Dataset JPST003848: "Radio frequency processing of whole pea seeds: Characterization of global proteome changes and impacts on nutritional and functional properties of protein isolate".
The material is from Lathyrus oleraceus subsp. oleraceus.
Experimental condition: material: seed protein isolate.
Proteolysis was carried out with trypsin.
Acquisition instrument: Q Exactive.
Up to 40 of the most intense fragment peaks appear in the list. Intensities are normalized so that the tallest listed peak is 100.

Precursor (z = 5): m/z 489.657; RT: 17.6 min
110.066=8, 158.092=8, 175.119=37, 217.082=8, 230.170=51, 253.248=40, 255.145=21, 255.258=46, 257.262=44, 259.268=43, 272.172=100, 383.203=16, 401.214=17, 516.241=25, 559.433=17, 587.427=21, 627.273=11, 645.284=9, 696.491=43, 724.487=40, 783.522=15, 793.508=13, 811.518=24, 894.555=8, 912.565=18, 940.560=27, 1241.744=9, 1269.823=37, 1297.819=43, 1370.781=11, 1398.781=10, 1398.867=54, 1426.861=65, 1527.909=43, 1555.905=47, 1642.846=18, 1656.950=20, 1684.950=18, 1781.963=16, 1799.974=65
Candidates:
#1 [+229.1629]-K[+229.1629]HSEK[+229.1629]EEEDEDEPR - almost certain
Mods: a TMT 6/10/11-plex tag on the N-terminus, a TMT 6/10/11-plex tag on K1 and a TMT 6/10/11-plex tag on K5
Formula: C94[13C]12H169N24[15N]3O38
Share of listed intensity explained: 80%
Cleavages seen: 13 of 13
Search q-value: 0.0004
Identified fragments:
110.066=8 <unassigned>, 158.092=8 <y1-NH3>, 175.119=37 <y1>, 217.082=8 <int. SE>, 230.170=51 <intact tag>, 253.248=40 <unassigned>, 255.145=21 <y2-NH3>, 255.258=46 <unassigned>, 257.262=44 <unassigned>, 259.268=43 <unassigned>, 272.172=100 <y2>, 383.203=16 <y3-H2O>, 401.214=17 <y3>, 516.241=25 <y4>, 559.433=17 <a1>, 587.427=21 <b1>, 627.273=11 <y5-H2O>, 645.284=9 <y5>, 696.491=43 <a2>, 724.487=40 <b2>, 783.522=15 <a3>, 793.508=13 <b3-H2O>, 811.518=24 <b3>, 894.555=8 <unassigned>, 912.565=18 <a4>, 940.560=27 <b4>, 1241.744=9 <unassigned>, 1269.823=37 <a5>, 1297.819=43 <b5>, 1370.781=11 <unassigned>, 1398.781=10 <unassigned>, 1398.867=54 <a6>, 1426.861=65 <b6>, 1527.909=43 <a7>, 1555.905=47 <b7>, 1642.846=18 <unassigned>, 1656.950=20 <a8>, 1684.950=18 <b8>, 1781.963=16 <b9-H2O>, 1799.974=65 <b9>